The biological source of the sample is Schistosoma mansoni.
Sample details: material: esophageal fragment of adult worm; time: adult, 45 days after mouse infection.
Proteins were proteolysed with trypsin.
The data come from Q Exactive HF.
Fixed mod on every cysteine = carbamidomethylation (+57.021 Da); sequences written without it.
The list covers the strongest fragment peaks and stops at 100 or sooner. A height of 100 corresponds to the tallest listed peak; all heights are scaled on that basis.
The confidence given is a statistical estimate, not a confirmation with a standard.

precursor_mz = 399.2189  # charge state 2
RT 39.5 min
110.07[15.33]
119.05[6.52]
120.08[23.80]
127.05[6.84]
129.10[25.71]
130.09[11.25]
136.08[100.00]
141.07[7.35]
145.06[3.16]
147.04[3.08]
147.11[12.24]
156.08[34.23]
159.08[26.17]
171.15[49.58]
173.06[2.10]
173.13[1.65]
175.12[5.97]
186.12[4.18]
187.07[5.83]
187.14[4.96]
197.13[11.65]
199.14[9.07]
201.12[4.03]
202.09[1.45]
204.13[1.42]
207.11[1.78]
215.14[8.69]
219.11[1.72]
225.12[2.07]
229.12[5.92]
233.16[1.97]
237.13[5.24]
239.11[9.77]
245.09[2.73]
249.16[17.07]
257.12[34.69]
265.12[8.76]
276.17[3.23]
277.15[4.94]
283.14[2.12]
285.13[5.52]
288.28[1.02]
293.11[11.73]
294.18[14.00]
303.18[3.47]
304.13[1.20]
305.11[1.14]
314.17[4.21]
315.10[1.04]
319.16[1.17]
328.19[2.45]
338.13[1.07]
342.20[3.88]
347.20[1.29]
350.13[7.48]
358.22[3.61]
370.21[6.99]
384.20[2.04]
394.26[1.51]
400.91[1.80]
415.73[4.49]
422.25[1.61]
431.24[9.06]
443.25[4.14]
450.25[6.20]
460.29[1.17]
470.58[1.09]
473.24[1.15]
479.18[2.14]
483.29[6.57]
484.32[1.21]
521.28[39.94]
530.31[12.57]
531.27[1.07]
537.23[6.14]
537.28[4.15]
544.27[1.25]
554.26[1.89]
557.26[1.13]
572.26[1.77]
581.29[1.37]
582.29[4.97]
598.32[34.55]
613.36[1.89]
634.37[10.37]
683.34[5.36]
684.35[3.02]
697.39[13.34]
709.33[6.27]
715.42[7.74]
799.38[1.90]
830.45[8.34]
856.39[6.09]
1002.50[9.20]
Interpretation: YLAFAGR - 0.98
Theoretical neutral mass: 796.4232 Da; Mass error: +0.1 ppm; Intensity explained: 27%; Bonds covered: 5 of 6; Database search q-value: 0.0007; Source protein: 1-acylglycerol-3-phosphate O-acyltransferase (A0A3Q0KB97); Observed mass: 796.423 Da
Assignments:
175.12  y1
303.18  y3
450.25  y4
521.28  y5
634.37  y6
277.15  b2
249.16  a2
120.08  imm F
136.08  imm Y
Likely also present: DAYELGDDGKVHFK (4+), giving y1 147.11, b2 187.07, y2 294.18, b3 350.13, y3 431.24, b4 479.18, y4 530.31, y6 715.42, y7 830.45, y9 1002.50